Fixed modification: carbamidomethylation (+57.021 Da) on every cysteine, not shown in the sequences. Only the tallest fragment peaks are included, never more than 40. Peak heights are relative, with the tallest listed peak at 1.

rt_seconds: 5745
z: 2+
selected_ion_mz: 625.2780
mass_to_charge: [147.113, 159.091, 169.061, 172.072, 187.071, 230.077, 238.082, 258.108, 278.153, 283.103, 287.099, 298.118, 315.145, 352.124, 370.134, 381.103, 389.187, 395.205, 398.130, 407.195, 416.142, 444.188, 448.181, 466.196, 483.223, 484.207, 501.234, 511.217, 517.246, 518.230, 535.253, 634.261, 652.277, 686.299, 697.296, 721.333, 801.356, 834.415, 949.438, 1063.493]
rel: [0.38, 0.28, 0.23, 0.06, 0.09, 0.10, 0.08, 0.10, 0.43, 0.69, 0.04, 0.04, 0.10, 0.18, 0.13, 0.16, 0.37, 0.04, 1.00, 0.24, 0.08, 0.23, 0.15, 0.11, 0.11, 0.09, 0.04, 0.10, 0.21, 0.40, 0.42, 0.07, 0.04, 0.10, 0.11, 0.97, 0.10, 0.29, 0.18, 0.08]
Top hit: EGNDLWQEMK
Match probability: 99%
Alternatives: nothing close
Mods: none | Elemental formula: C53H80N14O19S | Mass error: -2.4 ppm | Backbone bonds with an ion: 8 of 9 | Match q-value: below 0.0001 | Taxon: Bdellovibrio bacteriovorus | Precursor neutral mass: 1248.541 Da
Peak assignments: 147.113 -> y_1 | 278.153 -> y_2 | 407.195 -> y_3 | 535.253 -> y_4 | 721.333 -> y_5 | 834.415 -> y_6 | 949.438 -> y_7 | 1063.493 -> y_8 | 187.071 -> b_2 | 416.142 -> b_4 | 389.187 -> y_3-18 | 517.246 -> y_4-18 | 518.230 -> y_4-17 | 169.061 -> b_2-18 | 283.103 -> b_3-18 | 398.130 -> b_4-18 | 511.217 -> b_5-18 | 697.296 -> b_6-18 | 172.072 -> internal GN | 230.077 -> internal ND | 258.108 -> internal QE | 287.099 -> internal GND | 315.145 -> internal WQ | 444.188 -> internal WQE | 159.091 -> imm. W

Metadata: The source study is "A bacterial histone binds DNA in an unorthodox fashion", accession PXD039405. Sample details: organism: Bdellovibrio bacteriovorus; material: cells; extract: whole cell extract; method: Q Exactive, HCD, 120 min gradient. Digestion protease: trypsin. Acquired with HCD fragmentation.